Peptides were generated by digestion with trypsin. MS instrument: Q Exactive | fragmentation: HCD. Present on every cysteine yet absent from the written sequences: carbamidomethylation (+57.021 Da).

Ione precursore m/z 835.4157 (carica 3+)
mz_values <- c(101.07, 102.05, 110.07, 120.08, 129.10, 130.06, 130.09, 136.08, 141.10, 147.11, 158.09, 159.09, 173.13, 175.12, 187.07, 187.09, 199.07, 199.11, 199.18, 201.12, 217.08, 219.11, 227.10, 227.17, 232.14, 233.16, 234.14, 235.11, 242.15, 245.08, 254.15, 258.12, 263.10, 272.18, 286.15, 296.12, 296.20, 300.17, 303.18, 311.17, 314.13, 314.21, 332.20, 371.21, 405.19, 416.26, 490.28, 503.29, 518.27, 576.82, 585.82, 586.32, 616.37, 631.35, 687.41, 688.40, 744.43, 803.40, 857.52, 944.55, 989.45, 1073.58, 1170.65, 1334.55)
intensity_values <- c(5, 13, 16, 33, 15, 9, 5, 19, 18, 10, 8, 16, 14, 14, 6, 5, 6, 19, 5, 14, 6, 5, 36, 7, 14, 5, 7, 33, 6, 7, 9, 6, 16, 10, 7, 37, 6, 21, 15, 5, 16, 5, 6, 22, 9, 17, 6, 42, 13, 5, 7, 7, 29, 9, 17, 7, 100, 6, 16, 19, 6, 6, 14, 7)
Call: IWAFLGDGETDEPESLGAISLAGR [99%]
Elemental formula: C111H170N28O38; Monoisotopic mass: 2503.2231 Da; Mass error: +0.9 ppm; Bonds covered: 16 of 23; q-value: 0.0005; Order not shown by the fragments: I1-W2, G6-D7, G8-E12, P13-E14
Fragment ions: y(1) 175.12, y(2) 232.14, y(3) 303.18, y(4) 416.26, y(5) 503.29, y(6) 616.37, y(7) 687.41, y(8) 744.43, y(9) 857.52, y(10) 944.55, y(12) 1170.65, y(12)++ 585.82, b(2) 300.17, b(3) 371.21, b(4) 518.27, b(5) 631.35, b(7) 803.40, y(1)-NH3 158.09, y(12)-H2O++ 576.82, a(2) 272.18, a(4) 490.28, int. SL-CO 173.13, int. GE 187.07, int. TD-H2O 199.07, int. EP-CO 199.11, int. SL 201.12, int. TD 217.08, int. AF 219.11, int. EP 227.10, int. LGA 242.15, int. DE 245.08, int. WA 258.12, int. PES-H2O 296.12, int. ISL-H2O 296.20, int. PES 314.13, int. ISL 314.21, int. AFL 332.20, int. WAF 405.19, imm(E) 102.05, imm(F) 120.08, imm(W) 159.09, y(12)++ M+1 586.32